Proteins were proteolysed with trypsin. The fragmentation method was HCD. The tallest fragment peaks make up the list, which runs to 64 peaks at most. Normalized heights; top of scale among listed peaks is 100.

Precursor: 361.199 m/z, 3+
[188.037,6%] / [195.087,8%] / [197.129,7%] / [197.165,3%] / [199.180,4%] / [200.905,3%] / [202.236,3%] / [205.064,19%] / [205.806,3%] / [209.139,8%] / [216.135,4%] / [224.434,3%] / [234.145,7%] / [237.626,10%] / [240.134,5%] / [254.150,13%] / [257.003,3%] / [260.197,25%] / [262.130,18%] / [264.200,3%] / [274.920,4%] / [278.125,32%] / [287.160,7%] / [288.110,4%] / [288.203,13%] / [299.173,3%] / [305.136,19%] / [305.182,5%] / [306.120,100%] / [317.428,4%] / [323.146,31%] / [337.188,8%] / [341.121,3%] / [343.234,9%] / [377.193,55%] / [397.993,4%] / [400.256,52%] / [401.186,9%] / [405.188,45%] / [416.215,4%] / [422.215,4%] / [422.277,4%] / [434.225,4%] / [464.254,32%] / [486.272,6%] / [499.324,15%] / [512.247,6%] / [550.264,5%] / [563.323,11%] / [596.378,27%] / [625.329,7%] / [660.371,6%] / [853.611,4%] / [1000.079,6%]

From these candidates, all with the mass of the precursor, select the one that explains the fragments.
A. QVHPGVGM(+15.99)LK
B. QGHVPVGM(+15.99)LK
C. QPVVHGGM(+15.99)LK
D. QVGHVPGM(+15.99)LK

Answer: B
Compare the matched b and y ions: 3 for A, 6 for B, 2 for C and 4 for D.

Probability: 0.99
Matched peaks:
306.120: b3-NH3+
400.256: y4-CH4SO+
405.188: b4-NH3+
464.254: y4+
323.146: b3+
596.378: y6-CH4SO+
260.197: y2+
305.136: b3-H2O+
499.324: y5-CH4SO+
254.150: int. PVG
563.323: y5+
343.234: y3-CH4SO+
401.186: int. PVGM(+15.99)
660.371: y6+
422.215: b4+